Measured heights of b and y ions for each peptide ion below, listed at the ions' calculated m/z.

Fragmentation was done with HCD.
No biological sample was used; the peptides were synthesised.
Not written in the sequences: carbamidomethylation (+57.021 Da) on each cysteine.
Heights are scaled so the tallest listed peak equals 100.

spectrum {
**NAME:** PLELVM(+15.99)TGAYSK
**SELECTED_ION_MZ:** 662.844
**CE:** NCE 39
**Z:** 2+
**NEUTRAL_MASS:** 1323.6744
| m/z | intensità | assegnazione |
| :-: | :-: | :-: |
| 147.113 | 41 | y1 |
| 211.144 | 100 | b2 |
| 234.145 | 37 | y2 |
| 340.187 | 83 | b3 |
| 397.208 | 33 | y3 |
| 453.271 | 24 | b4 |
| 468.245 | 12 | y4 |
| 525.267 | 25 | y5 |
| 614.318 | 5 | y11++ |
| 626.314 | 24 | y6 |
| 773.350 | 13 | y7 |
| 872.418 | 9 | y8 |
| 985.502 | 7 | y9 |
| 1114.545 | 5 | y10 |
}

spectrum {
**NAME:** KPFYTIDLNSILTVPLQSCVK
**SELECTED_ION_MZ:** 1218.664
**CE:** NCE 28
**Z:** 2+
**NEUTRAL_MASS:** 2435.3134
| m/z | intensità | assegnazione |
| :-: | :-: | :-: |
| 493.244 | 11 | y4 |
| 831.439 | 100 | y7 |
| 865.445 | 16 | b7 |
| 930.508 | 15 | y8 |
| 1031.555 | 12 | y9 |
| 1092.572 | 8 | b9 |
| 1144.639 | 18 | y10 |
| 1292.688 | 8 | b11 |
| 1344.755 | 7 | y12 |
| 1405.773 | 10 | b12 |
| 1458.798 | 11 | y13 |
| 1571.883 | 13 | y14 |
| 1605.889 | 33 | b14 |
| 1686.909 | 7 | y15 |
}

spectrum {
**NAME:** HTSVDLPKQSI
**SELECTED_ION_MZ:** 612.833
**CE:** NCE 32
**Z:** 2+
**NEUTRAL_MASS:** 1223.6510
| m/z | intensità | assegnazione |
| :-: | :-: | :-: |
| 110.071 | 100 | imm H |
| 132.102 | 14 | y1 |
| 219.134 | 13 | y2 |
| 239.114 | 83 | b2 |
| 326.146 | 5 | b3 |
| 347.193 | 15 | y3 |
| 425.214 | 9 | b4 |
| 450.263 | 9 | y8++ |
| 475.287 | 9 | y4 |
| 503.769 | 17 | b9++ |
| 540.241 | 47 | b5 |
| 547.285 | 12 | b10++ |
| 572.340 | 72 | y5 |
| 653.325 | 79 | b6 |
| 685.424 | 16 | y6 |
| 800.451 | 5 | y7 |
| 878.473 | 25 | b8 |
| 986.552 | 22 | y9 |
| 1087.599 | 12 | y10 |
}

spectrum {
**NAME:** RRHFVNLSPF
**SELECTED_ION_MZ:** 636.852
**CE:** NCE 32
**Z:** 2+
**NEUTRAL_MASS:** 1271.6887
| m/z | intensità | assegnazione |
| :-: | :-: | :-: |
| 166.086 | 49 | y1 |
| 263.139 | 100 | y2 |
| 313.210 | 5 | b2 |
| 350.171 | 12 | y3 |
| 405.728 | 24 | b6++ |
| 462.270 | 13 | b7++ |
| 505.786 | 30 | b8++ |
| 554.312 | 6 | b9++ |
| 960.494 | 6 | y8 |
}